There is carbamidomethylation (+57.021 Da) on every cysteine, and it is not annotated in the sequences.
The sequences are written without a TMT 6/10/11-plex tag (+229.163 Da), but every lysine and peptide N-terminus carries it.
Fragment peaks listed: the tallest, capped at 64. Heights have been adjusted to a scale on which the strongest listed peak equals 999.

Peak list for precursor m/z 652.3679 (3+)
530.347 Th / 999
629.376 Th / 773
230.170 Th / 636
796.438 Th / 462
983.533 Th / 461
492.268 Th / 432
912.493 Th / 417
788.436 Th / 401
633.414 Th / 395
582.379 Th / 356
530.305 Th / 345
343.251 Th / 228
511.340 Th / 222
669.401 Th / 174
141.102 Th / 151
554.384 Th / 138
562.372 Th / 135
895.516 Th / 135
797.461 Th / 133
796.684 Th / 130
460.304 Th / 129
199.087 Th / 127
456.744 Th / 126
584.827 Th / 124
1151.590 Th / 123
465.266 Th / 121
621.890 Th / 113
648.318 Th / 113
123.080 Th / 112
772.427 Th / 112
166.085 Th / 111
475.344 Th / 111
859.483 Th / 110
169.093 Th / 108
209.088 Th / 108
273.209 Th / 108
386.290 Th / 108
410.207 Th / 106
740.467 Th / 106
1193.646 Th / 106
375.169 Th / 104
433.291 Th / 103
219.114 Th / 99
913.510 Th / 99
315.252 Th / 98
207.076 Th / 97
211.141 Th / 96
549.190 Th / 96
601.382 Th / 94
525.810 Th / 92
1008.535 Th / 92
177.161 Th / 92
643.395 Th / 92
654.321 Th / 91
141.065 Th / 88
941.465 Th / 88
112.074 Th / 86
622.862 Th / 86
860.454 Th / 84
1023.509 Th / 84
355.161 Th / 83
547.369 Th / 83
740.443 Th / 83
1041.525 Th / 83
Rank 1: AAASVPADALAEEPGK
Probability: 99%
Mods: only the fixed ones
Formula: C80[13C]8H145N19[15N]2O28
Bond coverage: 9 of 15
From protein: GrpE protein homolog (HaLaN_01407, A0A699YFU9)
Precursor neutral mass: 1954.082 Da
Fragment annotation:
433.291	y2 +GK
530.347	y3 +P
788.436	y5 +EE
859.483	y6 +A
530.305	b4
629.376	b5 +V
797.461	b7 +PA
912.493	b8 +D
983.533	b9 +A
273.209	a1
601.382	a5
355.161	internal PADA
230.170	whole tag

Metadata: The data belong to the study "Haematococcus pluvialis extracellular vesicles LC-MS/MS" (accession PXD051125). EVs isolated from culture medium; proteins extracted with an exosome protein kit, reduced with DTT, alkylated with iodoacetamide, trypsin digested, C18 desalted, TMT labelled, HPLC fractionated, LC-MS/MS, MaxQuant. Sample conditions: organism: Haematococcus pluvialis; material: extracellular vesicles from culture medium; treatment: high light (350 µmol/m2/s) and sodium acetate (45 mM) stress; extract: exosome protein extraction kit, tryptic peptides; method: TMT labelling, HPLC fractionation, LC-MS/MS. Peptides were generated by digestion with trypsin.